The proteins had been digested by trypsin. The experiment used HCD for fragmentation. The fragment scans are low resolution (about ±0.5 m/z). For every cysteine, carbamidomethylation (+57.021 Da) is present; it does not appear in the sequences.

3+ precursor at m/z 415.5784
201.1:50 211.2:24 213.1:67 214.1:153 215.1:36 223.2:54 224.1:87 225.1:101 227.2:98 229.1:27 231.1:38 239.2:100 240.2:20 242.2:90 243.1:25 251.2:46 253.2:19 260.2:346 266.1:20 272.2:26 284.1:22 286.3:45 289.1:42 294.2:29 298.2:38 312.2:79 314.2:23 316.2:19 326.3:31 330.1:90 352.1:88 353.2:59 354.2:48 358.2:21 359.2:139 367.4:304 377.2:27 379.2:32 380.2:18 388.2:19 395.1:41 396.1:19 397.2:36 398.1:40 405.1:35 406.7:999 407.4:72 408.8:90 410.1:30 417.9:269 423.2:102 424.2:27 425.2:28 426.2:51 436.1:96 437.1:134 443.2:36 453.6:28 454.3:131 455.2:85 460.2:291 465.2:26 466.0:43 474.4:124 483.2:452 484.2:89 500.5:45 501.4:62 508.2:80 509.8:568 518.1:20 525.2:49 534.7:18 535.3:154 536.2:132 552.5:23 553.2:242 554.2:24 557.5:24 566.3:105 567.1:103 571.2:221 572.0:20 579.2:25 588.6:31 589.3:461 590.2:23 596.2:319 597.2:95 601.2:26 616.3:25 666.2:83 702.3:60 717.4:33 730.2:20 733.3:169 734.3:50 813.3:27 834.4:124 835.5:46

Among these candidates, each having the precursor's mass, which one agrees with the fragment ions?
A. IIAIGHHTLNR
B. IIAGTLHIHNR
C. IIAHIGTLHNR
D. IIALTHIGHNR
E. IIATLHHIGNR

Option D: IIALTHIGHNR.

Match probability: 99%
Assignments: 227.2 (b2), 242.2 (y4^2), 289.1 (y2), 298.2 (b3), 367.4 (y6^2), 417.9 (y7^2), 426.2 (y3), 474.4 (y8^2), 483.2 (y4), 484.2 (y4 iso1), 509.8 (y9^2), 566.3 (y10^2), 596.2 (y5), 597.2 (y5 iso1), 733.3 (y6), 734.3 (y6 iso1), 834.4 (y7), 835.5 (y7 iso1)